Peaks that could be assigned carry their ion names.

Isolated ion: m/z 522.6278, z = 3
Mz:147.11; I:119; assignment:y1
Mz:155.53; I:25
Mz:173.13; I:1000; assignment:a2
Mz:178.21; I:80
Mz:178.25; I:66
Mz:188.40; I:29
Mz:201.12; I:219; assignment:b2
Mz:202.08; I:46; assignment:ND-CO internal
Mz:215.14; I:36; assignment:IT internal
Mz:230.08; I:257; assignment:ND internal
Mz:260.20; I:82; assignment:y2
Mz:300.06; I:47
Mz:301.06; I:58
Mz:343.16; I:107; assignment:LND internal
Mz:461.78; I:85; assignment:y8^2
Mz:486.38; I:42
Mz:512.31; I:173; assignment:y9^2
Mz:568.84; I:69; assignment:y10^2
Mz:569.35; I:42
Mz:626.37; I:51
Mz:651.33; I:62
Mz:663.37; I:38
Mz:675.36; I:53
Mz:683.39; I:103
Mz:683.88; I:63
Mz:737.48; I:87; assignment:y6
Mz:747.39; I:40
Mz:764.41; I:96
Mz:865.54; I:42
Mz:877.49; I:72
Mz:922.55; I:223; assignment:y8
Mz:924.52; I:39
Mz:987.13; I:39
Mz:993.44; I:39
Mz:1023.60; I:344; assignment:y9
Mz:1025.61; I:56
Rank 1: SLNDITGQNHLLIK
Conf.: 0.99
Modifications: none; Chemical formula: C68H116N20O22; Mass error: +2.7 ppm; Share of listed intensity explained: 71%; Bonds covered: 7 of 13; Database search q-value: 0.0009; Observed mass: 1564.862 Da; Residues whose order the peaks leave open: S1-L2, N3-D4, G7-Q8, N9-L12

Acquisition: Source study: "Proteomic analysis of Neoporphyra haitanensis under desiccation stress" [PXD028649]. The sample derives from Pyropia haitanensis. Recorded for this sample: material: thalli; treatment: hydrated (control). Peptides were produced with trypsin as the protease. Measured on Orbitrap Fusion Lumos (HCD).